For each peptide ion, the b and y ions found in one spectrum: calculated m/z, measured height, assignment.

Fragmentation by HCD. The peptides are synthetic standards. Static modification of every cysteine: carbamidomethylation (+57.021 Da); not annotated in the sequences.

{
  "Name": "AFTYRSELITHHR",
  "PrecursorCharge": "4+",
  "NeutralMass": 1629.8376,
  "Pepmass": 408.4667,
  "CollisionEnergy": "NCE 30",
  "mz_array": [550.284,471.585,312.178,175.119,449.237,225.122,275.646,663.369,656.349,219.113,706.873,520.607,332.188,437.902,388.730,574.818,156.593,496.767,992.527,541.287,776.453,320.160,320.166],
  "intensity_array": [100,57,56,55,54,28,27,18,17,15,12,10,8,8,6,3,3,2,2,2,2,1,1],
  "label": ["y4","y11³⁺","y2","y1","y3","y3²⁺","y4²⁺","y5","y10²⁺","b2","y11²⁺","y12³⁺","y5²⁺","y10³⁺","y6²⁺","y9²⁺","y2²⁺","y8²⁺","y8","b9²⁺","y6","b3","b5²⁺"]
}

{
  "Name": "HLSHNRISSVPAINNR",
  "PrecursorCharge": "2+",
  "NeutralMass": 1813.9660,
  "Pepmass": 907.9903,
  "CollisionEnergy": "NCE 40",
  "mz_array": [251.150,684.379,175.119,957.511,1070.595,650.349,1131.602,783.447,870.479,566.305,338.182,403.205,516.770,289.162,614.831,1299.692,782.919,589.284,739.403,475.241,516.289,473.254,587.326,745.385,670.873,1032.533,839.461,706.891,1412.776],
  "intensity_array": [100,94,69,64,49,33,30,24,22,22,19,18,17,16,15,14,13,12,10,10,10,9,9,9,9,8,7,6,5],
  "label": ["b2","y6","y1","y9","y10","b12²⁺","b10","y7","y8","b10²⁺","b3","y3","b9²⁺","y2","b11²⁺","b12","y14²⁺","b5","y13²⁺","b4","y4","b8²⁺","y5","b6","y12²⁺","b9","y15²⁺","b13²⁺","b13"]
}

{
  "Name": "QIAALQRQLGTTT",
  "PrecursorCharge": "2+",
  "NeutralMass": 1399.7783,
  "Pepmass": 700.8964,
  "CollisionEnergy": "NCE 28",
  "mz_array": [1159.643,242.150,221.113,313.187,904.485,384.224,1088.606,1017.569,1022.611,776.426,1180.680,1079.632,120.066,909.526,455.267,379.182,511.809,590.844,781.468,492.266,497.308,540.320,322.161,641.367,391.238,509.288,625.367,620.325,1272.727,580.325,544.807,1281.727,452.746,636.867],
  "intensity_array": [100,93,81,44,39,36,34,33,32,28,14,14,13,13,13,12,12,12,12,11,11,11,10,8,5,4,4,4,4,3,1,1,1,1],
  "label": ["y11","b2","y2","b3","y8","b4","y10","y9","b9","y7","b11","b10","y1","b8","b8²⁺","y4","b9²⁺","b11²⁺","b7","y5","b5","b10²⁺","y3","b12²⁺","b7²⁺","y9²⁺","b6","y6","y12","y11²⁺","y10²⁺","b12","y8²⁺","y12²⁺"]
}

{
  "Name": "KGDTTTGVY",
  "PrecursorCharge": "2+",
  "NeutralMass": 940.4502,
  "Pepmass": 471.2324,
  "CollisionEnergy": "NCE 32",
  "mz_array": [182.081,661.315,760.384,301.151,604.294,503.246,281.150,402.198,641.314,186.124],
  "intensity_array": [100,49,33,6,4,4,3,3,2,1],
  "label": ["y1","b7","b8","b3","b6","b5","y2","b4","y6","b2"]
}

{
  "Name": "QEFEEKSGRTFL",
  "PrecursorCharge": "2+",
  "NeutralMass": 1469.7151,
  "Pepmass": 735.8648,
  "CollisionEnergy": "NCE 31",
  "mz_array": [680.373,808.468,937.510,1213.621,1066.553,607.314,258.108,593.341,670.318,405.177,671.836,469.259,404.737,534.219,536.319,533.780,1342.664,279.170],
  "intensity_array": [100,69,69,67,52,40,34,26,21,15,12,8,7,5,5,5,4,4],
  "label": ["y6","y7","y8","y10","y9","y10²⁺","b2","y5","b11²⁺","b3","y11²⁺","y8²⁺","y7²⁺","b4","y4","y9²⁺","y11","y2"]
}